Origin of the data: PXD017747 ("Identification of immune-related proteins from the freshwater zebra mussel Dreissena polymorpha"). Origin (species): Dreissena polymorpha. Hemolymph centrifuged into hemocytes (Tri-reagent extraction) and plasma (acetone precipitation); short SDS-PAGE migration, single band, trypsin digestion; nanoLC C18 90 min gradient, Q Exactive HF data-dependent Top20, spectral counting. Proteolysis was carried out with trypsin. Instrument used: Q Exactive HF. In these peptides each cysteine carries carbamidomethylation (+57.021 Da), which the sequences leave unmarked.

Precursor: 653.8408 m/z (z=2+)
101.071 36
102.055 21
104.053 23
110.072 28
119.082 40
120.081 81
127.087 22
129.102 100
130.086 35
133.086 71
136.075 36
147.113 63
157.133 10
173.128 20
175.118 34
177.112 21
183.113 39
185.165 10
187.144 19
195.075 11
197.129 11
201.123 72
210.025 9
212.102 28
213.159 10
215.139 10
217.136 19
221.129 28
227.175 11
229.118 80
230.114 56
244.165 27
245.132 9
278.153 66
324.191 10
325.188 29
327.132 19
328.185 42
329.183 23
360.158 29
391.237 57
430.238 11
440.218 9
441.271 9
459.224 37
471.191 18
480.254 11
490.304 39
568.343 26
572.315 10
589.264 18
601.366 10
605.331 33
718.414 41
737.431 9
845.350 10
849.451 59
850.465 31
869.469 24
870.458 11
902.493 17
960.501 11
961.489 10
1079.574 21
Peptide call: LDTQMLDVLMK - near certain, 99%
Modifications: none
Calculated mass: 1305.6672 Da
Precursor error: -0.2 ppm
Protein: Actin-related protein 2/3 complex subunit 5 (DPMN_111795, A0A9D4KEX7)
Position in protein: 84-94
Taxon: Dreissena polymorpha
Neutral mass: 1305.667 Da
Order taken from the database: L1-D2, T3-Q4
Assignments: 129.10 [y1-H2O], 229.12 [b2], 201.12 [a2], 278.15 [y2], 147.11 [y1], 849.45 [y7], 391.24 [y3], 328.19 [internal LDV], 718.41 [y6], 490.30 [y4], 459.22 [internal MLDV], 101.07 [Imm-Q], 130.09 [y1-NH3], 605.33 [y5], 360.16 [internal MLD], 104.05 [Imm-M], 589.26 [b5], 480.25 [y8-H2O^2], 440.22 [b4-H2O], 441.27 [internal LDVL]